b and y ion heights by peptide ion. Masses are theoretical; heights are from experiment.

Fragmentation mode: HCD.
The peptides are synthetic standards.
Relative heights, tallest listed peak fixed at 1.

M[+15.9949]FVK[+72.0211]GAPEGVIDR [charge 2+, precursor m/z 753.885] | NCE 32
- 175.119=1.000 y1
- 290.146=0.038 y2
- 295.111=0.475 b2
- 393.211=0.030 y7++
- 394.180=0.751 b3
- 403.230=0.144 y3
- 457.241=0.006 y9++
- 502.298=0.032 y4
- 557.299=0.090 y10++
- 559.320=0.184 y5
- 594.296=0.109 b4
- 606.833=0.070 y11++
- 651.317=0.021 b5
- 785.415=0.822 y7
- 819.407=0.008 b7
- 856.452=0.164 y8
- 913.474=0.975 y9
- 1113.590=0.606 y10
- 1212.658=0.266 y11
- 1359.727=0.030 y12

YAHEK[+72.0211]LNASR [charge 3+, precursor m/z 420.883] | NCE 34
- 175.119=0.431 y1
- 235.108=0.017 b2
- 262.151=0.314 y2
- 333.188=0.732 y3
- 351.166=0.100 b5++
- 372.167=0.497 b3
- 447.231=1.000 y4
- 501.209=0.472 b4
- 513.770=0.093 y8++
- 549.289=0.027 y9++
- 560.315=0.229 y5
- 701.325=0.440 b5
- 760.431=0.104 y6
- 814.409=0.078 b6
- 889.474=0.192 y7
- 928.452=0.008 b7

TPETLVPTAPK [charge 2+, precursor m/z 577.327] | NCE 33
- 147.113=0.196 y1
- 199.108=0.395 b2
- 244.166=0.674 y2
- 315.203=0.145 y3
- 328.150=0.245 b3
- 416.250=0.025 y4
- 429.198=0.082 b4
- 513.303=1.000 y5
- 526.803=0.352 y10++
- 542.282=0.076 b5
- 612.372=0.306 y6
- 641.350=0.071 b6
- 725.456=0.234 y7
- 826.503=0.480 y8
- 839.451=0.018 b8
- 955.546=0.432 y9
- 1052.599=0.049 y10

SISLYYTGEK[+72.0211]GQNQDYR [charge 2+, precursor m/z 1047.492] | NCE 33
- 175.119=0.130 y1
- 201.123=0.454 b2
- 288.155=0.401 b3
- 338.182=0.869 y2
- 401.239=0.101 b4
- 453.209=0.109 y3
- 540.757=0.019 y8++
- 564.303=0.047 b5
- 581.268=0.090 y4
- 605.278=0.007 y9++
- 633.789=0.006 y10++
- 684.313=0.021 y11++
- 695.311=0.205 y5
- 727.366=0.010 b6
- 765.845=0.014 y12++
- 823.369=0.101 y6
- 828.414=0.008 b7
- 847.376=0.004 y13++
- 880.391=0.748 y7
- 885.435=0.005 b8
- 960.437=0.003 b16++
- 1014.478=0.009 b9
- 1080.507=0.504 y8
- 1209.549=0.196 y9
- 1214.594=0.003 b10
- 1266.571=0.974 y10
- 1367.619=1.000 y11
- 1530.682=0.826 y12
- 1693.745=0.315 y13
- 1806.829=0.026 y14
- 1893.861=0.041 y15

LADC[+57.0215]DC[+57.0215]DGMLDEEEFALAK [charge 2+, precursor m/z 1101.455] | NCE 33
- 147.113=0.576 y1
- 218.150=0.596 y2
- 300.155=0.741 b3
- 402.271=0.758 y4
- 1051.494=1.000 y9
- 1164.578=0.743 y10